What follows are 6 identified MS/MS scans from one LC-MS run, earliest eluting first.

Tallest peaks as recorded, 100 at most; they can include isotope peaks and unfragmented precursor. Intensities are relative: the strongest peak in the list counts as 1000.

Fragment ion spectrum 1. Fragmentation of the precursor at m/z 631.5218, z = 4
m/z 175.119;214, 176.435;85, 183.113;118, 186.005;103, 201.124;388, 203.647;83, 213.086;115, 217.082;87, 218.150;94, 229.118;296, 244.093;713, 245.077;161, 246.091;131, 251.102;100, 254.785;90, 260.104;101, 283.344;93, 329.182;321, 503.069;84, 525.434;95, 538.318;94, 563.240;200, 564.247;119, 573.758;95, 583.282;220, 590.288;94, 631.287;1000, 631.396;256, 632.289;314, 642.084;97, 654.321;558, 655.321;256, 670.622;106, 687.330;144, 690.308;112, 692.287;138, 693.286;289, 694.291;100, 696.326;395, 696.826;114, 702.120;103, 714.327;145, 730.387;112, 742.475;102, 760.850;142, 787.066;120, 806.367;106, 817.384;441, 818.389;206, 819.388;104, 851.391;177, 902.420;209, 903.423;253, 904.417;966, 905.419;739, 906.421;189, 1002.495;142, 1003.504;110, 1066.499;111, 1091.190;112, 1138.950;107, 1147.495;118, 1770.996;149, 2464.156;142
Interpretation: MNYSSEQEYPDLSQHNNHMAK (0.90)
Calculated monoisotopic mass: 2522.0591 Da; Backbone bonds with an ion: 6 of 20; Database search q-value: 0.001
Interpreted peaks: 218.150 y2 | 714.327 y6 | 851.391 y7 | 590.288 y10++ | 696.326 y12++ | 246.091 b2 | 201.124 y2-NH3 | 687.330 y12-H2O++ | 696.826 y12++ M+1
Likely interfering peptide: AGDISYASGTYR (2+, m/z 630.80): 175.119 y1 | 244.093 b3 | 583.282 y5 | 654.321 y6 | 817.384 y7 | 904.417 y8

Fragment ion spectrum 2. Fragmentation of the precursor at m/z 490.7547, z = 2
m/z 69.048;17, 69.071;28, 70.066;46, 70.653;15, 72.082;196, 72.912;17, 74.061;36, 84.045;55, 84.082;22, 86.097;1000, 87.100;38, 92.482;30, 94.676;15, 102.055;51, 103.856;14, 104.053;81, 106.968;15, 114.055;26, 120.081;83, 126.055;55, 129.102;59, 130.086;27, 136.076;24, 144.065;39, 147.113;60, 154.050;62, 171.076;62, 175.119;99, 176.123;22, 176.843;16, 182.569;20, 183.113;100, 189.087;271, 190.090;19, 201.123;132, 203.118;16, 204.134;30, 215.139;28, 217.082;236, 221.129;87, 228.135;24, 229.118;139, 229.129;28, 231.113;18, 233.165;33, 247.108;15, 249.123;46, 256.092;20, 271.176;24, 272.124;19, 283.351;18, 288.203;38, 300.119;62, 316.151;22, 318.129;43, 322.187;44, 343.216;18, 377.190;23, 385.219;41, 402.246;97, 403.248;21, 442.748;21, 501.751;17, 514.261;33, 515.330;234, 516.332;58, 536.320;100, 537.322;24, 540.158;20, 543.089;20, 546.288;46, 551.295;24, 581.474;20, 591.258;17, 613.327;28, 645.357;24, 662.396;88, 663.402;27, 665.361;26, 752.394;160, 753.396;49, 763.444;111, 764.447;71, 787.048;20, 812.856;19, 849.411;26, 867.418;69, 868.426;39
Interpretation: IDSETLFR (0.99)
Calculated monoisotopic mass: 979.4975 Da; Backbone bonds with an ion: 6 of 7; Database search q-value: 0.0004
Interpreted peaks: 175.119 y1 | 322.187 y2 | 536.320 y4 | 665.361 y5 | 752.394 y6 | 867.418 y7 | 229.118 b2 | 316.151 b3 | 849.411 y7-H2O | 201.123 a2 | 300.119 internal-SET-H2O | 318.129 internal-SET | 74.061 T immonium | 84.045 E-H2O immonium | 86.097 L/I immonium | 102.055 E immonium | 120.081 F immonium | 87.100 L/I immonium M+1 | 176.123 y1 M+1 | 537.322 y4 M+1 | 753.396 y6 M+1 | 868.426 y7 M+1

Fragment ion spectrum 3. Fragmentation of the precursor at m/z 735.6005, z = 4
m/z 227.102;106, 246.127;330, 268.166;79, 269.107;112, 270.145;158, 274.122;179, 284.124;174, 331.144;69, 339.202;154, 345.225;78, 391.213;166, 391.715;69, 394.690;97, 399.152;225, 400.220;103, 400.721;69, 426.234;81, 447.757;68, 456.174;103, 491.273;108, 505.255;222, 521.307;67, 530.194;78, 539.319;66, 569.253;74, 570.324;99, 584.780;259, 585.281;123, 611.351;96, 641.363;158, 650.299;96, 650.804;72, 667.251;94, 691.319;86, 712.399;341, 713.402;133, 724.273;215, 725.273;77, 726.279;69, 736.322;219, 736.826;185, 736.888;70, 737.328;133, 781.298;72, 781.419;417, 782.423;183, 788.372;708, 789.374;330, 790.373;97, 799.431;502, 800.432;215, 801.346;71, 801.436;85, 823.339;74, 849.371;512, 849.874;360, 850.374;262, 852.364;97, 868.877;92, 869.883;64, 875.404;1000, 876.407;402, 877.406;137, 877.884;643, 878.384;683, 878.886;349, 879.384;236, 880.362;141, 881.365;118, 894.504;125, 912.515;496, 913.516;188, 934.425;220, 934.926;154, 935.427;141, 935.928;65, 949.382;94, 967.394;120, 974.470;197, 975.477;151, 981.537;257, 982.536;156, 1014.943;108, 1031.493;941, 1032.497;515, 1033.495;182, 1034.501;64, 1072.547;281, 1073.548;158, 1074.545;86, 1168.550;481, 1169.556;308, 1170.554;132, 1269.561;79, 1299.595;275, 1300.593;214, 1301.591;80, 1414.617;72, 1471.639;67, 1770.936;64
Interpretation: TSGKPVAASLC(cam)IGPEGDMHGVSPGEC(cam)AVR (0.99)
Calculated monoisotopic mass: 2938.3735 Da; Backbone bonds with an ion: 19 of 28; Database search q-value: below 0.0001
Interpreted peaks: 345.225 y3 | 505.255 y4 | 691.319 y6 | 788.372 y7 | 394.690 y7++ | 875.404 y8 | 974.470 y9 | 1031.493 y10 | 1168.550 y11 | 584.780 y11++ | 1299.595 y12 | 650.299 y12++ | 1414.617 y13 | 1471.639 y14 | 849.371 y16++ | 877.884 y17++ | 934.425 y18++ | 570.324 b6 | 641.363 b7 | 712.399 b8 | 799.431 b9 | 400.220 b9++ | 912.515 b10 | 1072.547 b11 | 868.877 y17-H2O++ | 781.419 b9-H2O | 391.213 b9-H2O++ | 894.504 b10-H2O | 447.757 b10-H2O++ | 227.102 internal-PE | 246.127 internal-LC(cam)-CO | 268.166 internal-PVA | 269.107 internal-MH | 274.122 internal-LC(cam) | 284.124 internal-GPE | 331.144 internal-C(cam)IG | 339.202 internal-PVAA | 399.152 internal-PEGD | 426.234 internal-PVAAS | 530.194 internal-PEGDM | 539.319 internal-PVAASL | 667.251 internal-PEGDMH | 391.715 b9-H2O++ M+1 | 400.721 b9++ M+1 | 585.281 y11++ M+1 | 650.804 y12++ M+1 | 713.402 b8 M+1 | 782.423 b9-H2O M+1 | 789.374 y7 M+1 | 790.373 y7 M+2 | 800.432 b9 M+1 | 801.436 b9 M+2 | 849.874 y16++ M+1 | 850.374 y16++ M+2 | 876.407 y8 M+1 | 877.406 y8 M+2 | 878.384 y17++ M+1 | 878.886 y17++ M+2 | 879.384 y17++ M+3 | 913.516 b10 M+1 | 934.926 y18++ M+1 | 935.427 y18++ M+2 | 935.928 y18++ M+3 | 975.477 y9 M+1 | 1032.497 y10 M+1 | 1033.495 y10 M+2 | 1034.501 y10 M+3 | 1073.548 b11 M+1 | 1074.545 b11 M+2 | 1169.556 y11 M+1 | 1170.554 y11 M+2 | 1300.593 y12 M+1 | 1301.591 y12 M+2

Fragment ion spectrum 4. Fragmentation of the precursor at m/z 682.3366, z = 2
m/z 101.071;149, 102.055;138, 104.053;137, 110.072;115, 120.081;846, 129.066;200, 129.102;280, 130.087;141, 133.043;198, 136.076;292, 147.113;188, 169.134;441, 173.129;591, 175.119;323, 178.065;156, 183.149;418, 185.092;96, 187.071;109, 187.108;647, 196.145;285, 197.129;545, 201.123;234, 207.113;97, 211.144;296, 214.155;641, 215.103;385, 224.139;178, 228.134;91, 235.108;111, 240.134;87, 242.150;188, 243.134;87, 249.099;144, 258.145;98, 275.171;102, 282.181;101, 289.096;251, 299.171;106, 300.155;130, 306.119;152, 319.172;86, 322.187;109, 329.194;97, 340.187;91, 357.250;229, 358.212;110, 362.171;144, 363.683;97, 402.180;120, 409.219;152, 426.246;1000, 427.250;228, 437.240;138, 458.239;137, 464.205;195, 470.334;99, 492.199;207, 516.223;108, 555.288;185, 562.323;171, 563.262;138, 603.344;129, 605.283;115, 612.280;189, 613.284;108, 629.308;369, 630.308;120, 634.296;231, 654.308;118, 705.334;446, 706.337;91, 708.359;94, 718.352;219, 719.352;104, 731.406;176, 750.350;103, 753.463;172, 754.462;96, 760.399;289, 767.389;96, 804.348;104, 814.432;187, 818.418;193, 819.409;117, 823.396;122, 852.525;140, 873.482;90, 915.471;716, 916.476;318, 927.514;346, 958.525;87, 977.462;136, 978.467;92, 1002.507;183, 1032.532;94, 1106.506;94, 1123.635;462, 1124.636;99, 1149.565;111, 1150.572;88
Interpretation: DVFSPLAAEC(cam)VR (0.99)
Calculated monoisotopic mass: 1362.6602 Da; Backbone bonds with an ion: 8 of 11; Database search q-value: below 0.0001
Interpreted peaks: 175.119 y1 | 563.262 y4 | 634.296 y5 | 705.334 y6 | 818.418 y7 | 915.471 y8 | 458.239 y8++ | 1002.507 y9 | 1149.565 y10 | 215.103 b2 | 362.171 b3 | 187.108 a2 | 282.181 internal-PLA | 102.055 E immonium | 120.081 F immonium | 133.043 C(cam) immonium | 706.337 y6 M+1 | 916.476 y8 M+1 | 1150.572 y10 M+1

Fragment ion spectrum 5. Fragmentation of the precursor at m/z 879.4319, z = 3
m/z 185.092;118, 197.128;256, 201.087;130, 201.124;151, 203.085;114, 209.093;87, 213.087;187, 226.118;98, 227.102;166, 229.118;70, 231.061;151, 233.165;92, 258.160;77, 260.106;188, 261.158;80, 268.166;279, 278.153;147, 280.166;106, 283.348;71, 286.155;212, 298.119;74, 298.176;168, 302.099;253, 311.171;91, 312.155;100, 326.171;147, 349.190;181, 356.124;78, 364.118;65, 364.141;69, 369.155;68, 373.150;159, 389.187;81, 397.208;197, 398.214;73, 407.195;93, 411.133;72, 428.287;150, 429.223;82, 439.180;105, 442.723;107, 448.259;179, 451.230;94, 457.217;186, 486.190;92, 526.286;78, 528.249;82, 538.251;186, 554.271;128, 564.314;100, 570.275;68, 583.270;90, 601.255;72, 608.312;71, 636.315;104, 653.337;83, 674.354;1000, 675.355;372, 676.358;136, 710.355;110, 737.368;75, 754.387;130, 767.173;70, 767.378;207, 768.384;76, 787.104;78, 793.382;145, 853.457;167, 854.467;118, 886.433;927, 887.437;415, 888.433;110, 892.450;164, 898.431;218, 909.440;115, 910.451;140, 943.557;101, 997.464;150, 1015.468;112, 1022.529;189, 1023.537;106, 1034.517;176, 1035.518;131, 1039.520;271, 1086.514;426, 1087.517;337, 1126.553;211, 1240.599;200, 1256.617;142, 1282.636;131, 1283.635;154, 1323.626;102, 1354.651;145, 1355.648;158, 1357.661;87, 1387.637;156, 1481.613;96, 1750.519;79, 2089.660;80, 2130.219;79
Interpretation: VWGNPVTVEWADPVAEPDPEVMAK (0.99)
Calculated monoisotopic mass: 2635.2628 Da; Backbone bonds with an ion: 13 of 23; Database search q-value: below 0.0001
Interpreted peaks: 349.190 y3 | 448.259 y4 | 674.354 y6 | 886.433 y8 | 1015.468 y9 | 1086.514 y10 | 1282.636 y12 | 286.155 b2 | 457.217 b4 | 554.271 b5 | 653.337 b6 | 754.387 b7 | 853.457 b8 | 1354.651 b12 | 201.124 y2-NH3 | 997.464 y9-H2O | 636.315 b6-NH3 | 737.368 b7-NH3 | 258.160 a2 | 429.223 a4 | 268.166 internal-PVA | 280.166 internal-PVT-H2O | 298.176 internal-PVT | 311.171 internal-NPV | 312.155 internal-DPV | 326.171 internal-PEV | 373.150 internal-WAD | 397.208 internal-PVAE | 439.180 internal-EPDP | 526.286 internal-PVTVE | 528.249 internal-PEVMA | 538.251 internal-PDPEV | 398.214 internal-PVAE M+1 | 675.355 y6 M+1 | 676.358 y6 M+2 | 854.467 b8 M+1 | 887.437 y8 M+1 | 888.433 y8 M+2 | 1087.517 y10 M+1 | 1283.635 y12 M+1 | 1355.648 b12 M+1

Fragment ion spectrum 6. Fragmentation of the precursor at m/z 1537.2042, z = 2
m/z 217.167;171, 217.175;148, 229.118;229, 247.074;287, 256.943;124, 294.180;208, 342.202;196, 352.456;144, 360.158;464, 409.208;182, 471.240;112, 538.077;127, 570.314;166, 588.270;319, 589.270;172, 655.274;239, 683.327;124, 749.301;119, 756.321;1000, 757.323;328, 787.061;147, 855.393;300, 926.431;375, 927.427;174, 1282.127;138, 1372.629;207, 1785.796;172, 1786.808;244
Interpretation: MDLIDLEDETIDAEVMNSLAVTMDDFK (0.90)
Calculated monoisotopic mass: 3072.3865 Da; Backbone bonds with an ion: 10 of 26; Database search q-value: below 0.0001
Interpreted peaks: 294.180 y2 | 409.208 y3 | 655.274 y5 | 756.321 y6 | 855.393 y7 | 926.431 y8 | 1785.796 y16 | 247.074 b2 | 360.158 b3 | 588.270 b5 | 229.118 internal-DL | 342.202 internal-DLI | 589.270 b5 M+1 | 757.323 y6 M+1 | 927.427 y8 M+1 | 1786.808 y16 M+1

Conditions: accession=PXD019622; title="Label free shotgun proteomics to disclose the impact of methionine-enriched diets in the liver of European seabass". This sample is of Dicentrarchus labrax origin. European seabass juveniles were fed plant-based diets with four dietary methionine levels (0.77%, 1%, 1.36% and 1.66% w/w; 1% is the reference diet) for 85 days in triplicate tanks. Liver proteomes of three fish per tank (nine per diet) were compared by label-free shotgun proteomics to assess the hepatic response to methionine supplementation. Recorded for this sample: material: liver; time: 85 days of feeding. Proteins were cut into peptides with trypsin. Acquired on Q Exactive.